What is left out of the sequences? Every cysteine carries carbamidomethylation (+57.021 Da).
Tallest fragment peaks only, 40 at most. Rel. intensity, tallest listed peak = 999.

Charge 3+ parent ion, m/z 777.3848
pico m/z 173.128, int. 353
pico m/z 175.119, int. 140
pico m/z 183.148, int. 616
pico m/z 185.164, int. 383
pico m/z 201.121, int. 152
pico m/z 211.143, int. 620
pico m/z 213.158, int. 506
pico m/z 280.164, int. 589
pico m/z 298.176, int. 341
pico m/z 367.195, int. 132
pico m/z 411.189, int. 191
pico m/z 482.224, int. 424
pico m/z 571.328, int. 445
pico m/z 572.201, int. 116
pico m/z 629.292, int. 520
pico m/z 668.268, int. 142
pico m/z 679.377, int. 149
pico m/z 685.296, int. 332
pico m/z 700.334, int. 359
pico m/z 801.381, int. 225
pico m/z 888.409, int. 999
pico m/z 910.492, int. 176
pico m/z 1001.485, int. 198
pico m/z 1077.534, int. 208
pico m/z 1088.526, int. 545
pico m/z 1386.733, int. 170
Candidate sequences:
* NNNDNIFLSPLSISTAFAM(diox)TK (confidence 90%)
Calculated monoisotopic mass: 2329.1260 Da; Precursor error: +2.8 ppm; Explained intensity: 74%; Bonds covered: 10 of 20; Species: Bos taurus; Order not shown by the fragments: N1-N5, F7-L11, M19-K21
Fragment assignments: y3 (411.189) | y4 (482.224) | y5 (629.292) | y6 (700.334) | y7 (801.381) | y8 (888.409) | y9 (1001.485) | y10 (1088.526) | b5 (572.201) | b6 (685.296) | b6-17 (668.268) | LS-28 internal (173.128) | PL-28 internal (183.148) | LS internal (201.121) | PL internal (211.143) | LSP-18 internal (280.164) | LSP internal (298.176)

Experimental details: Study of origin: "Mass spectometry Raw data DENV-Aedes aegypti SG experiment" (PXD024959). Species in the dataset: Aedes aegypti and Dengue virus. The digest was prepared with trypsin.